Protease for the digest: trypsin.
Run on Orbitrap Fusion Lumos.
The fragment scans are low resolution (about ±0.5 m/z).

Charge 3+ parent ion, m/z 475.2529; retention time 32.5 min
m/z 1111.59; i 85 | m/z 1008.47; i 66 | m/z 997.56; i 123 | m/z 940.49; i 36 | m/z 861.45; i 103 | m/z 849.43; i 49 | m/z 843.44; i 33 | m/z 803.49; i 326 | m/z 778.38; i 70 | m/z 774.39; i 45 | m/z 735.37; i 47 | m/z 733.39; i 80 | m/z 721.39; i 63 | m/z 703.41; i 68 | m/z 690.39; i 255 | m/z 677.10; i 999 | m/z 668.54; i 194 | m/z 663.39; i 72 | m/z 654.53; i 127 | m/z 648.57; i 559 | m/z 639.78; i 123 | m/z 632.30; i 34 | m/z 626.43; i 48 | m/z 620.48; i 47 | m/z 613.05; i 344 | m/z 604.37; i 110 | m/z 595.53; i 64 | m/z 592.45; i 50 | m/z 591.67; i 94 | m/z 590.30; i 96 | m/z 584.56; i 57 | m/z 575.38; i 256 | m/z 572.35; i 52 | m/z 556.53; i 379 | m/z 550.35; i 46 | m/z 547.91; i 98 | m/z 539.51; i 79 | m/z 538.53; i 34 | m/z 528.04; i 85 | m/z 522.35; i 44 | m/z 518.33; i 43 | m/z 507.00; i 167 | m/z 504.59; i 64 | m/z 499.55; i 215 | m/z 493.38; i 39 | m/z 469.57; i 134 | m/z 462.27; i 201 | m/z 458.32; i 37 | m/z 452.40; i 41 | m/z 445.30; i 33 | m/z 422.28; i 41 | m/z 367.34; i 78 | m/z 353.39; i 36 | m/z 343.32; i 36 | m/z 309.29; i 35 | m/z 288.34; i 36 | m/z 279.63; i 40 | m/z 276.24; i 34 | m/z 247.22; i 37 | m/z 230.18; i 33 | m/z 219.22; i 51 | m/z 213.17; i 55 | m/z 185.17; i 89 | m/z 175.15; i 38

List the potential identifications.
AGALNH[Carbamidomethyl]LDIWTR 90%

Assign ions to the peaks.
175.15,y1+
276.24,y2+
288.34,y4++
462.27,y3+
469.57,p-H2O+++
499.55,y7++
556.53,y8++
575.38,y4+
613.05,y9++
648.57,y10++
677.10,y11++
690.39,y5+
803.49,y6+
849.43,b8+
997.56,y7+
1111.59,y8+